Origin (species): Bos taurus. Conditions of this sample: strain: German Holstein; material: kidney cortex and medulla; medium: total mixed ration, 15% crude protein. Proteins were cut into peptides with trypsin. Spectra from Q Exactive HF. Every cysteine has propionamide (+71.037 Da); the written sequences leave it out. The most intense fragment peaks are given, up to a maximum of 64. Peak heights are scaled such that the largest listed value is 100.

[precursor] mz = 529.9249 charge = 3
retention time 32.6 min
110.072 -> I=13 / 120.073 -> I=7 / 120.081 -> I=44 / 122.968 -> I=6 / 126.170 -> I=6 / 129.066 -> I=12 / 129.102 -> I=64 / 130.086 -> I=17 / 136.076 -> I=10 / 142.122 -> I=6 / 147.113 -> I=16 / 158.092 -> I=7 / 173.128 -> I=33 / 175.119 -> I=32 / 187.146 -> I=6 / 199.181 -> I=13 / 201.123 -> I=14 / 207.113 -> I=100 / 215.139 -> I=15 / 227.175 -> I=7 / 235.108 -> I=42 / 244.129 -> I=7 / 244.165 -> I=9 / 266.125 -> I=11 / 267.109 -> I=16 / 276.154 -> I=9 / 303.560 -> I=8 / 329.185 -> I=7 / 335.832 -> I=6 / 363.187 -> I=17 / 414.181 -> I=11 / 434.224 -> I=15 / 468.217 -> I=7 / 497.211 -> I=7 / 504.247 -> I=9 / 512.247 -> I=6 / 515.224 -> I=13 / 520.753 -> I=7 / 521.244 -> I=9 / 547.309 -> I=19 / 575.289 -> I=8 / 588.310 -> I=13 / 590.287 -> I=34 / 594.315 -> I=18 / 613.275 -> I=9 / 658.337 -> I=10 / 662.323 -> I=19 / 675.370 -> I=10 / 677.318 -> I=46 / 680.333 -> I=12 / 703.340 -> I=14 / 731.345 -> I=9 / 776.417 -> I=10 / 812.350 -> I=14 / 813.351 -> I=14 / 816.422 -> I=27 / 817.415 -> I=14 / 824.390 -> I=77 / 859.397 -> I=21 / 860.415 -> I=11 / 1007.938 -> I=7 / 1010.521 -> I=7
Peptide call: EHFTPEATQLASEK
Estimated confidence: confident
Calculated monoisotopic mass: 1586.7577 Da
Mass error: -3.0 ppm
Matched intensity: 31%
Backbone bonds with an ion: 10 of 13
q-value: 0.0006
Protein: Poly [ADP-ribose] polymerase (PARP4, A0AAA9SNH8)
Precursor neutral mass: 1586.753 Da
Labelled peaks: y1 = 147.113; y2 = 276.154; y3 = 363.187; y4 = 434.224; y5 = 547.309; y6 = 675.370; y7 = 776.417; b2 = 267.109; b3 = 414.181; b4 = 515.224; b7 = 812.350; y1-18 = 129.102; y1-17 = 130.086; y6-17 = 658.337; y6-18^2+ = 329.185; b4-18 = 497.211; H immonium = 110.072; F immonium = 120.081; b7 isotope = 813.351